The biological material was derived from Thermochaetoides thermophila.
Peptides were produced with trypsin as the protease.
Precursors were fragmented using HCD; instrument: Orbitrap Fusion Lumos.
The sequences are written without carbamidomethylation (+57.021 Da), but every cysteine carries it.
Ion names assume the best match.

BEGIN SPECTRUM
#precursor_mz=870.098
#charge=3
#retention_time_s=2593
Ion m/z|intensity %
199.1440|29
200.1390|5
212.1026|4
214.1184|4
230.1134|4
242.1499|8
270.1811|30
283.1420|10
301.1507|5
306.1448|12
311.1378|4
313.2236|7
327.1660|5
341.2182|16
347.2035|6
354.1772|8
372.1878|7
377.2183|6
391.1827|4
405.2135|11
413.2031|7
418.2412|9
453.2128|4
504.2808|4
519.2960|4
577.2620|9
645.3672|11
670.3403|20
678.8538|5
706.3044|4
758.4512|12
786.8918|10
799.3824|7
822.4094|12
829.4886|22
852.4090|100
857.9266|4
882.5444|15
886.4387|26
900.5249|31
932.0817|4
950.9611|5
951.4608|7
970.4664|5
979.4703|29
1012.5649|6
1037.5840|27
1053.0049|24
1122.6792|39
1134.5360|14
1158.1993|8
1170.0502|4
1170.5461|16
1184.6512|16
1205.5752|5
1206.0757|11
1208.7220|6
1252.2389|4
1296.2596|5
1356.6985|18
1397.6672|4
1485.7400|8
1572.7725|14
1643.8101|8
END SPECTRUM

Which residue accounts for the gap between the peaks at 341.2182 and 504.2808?
Gap 163.0626: tyrosine (Y), residue mass 163.0633.

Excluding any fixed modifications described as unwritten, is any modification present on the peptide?
Modifications to report: none.

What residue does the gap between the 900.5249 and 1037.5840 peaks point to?
The spacing comes out at 137.0591. That corresponds to histidine (H), residue mass 137.0589.

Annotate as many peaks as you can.
347.2035 [y3]; 418.2412 [y4]; 645.3672 [y6]; 758.4512 [y7]; 829.4886 [y8]; 900.5249 [y9]; 1037.5840 [y10]; 519.2960 [y10++]; 1184.6512 [y11]; 1356.6985 [y13]; 678.8538 [y13++]; 1485.7400 [y14]; 1572.7725 [y15]; 786.8918 [y15++]; 1643.8101 [y16]; 822.4094 [y16++]; 857.9266 [y17++]; 886.4387 [y18++]; 950.9611 [y19++]; 979.4703 [y20++]; 1053.0049 [y21++]; 1134.5360 [y22++]; 1170.0502 [y23++]; 1205.5752 [y24++]; 199.1440 [b2]; 270.1811 [b3]; 341.2182 [b4]; 504.2808 [b5]; 670.3403 [y13-NH3++]; 970.4664 [y20-H2O++]; 313.2236 [a4]; 212.1026 [int(AAS-H2O)]; 230.1134 [int(AAS)]; 242.1499 [int(VAA)]; 283.1420 [int(YF-CO)]; 306.1448 [int(AAY)]; 311.1378 [int(YF)]; 405.2135 [int(VAAY)]; 453.2128 [int(AAYF)]; 951.4608 [y19++ isotope]; 1206.0757 [y24++ isotope]

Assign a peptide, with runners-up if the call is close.
VVAAYFGEGAASEGDFHAALNIAATR
Probability correct: 99%
Alternatives: none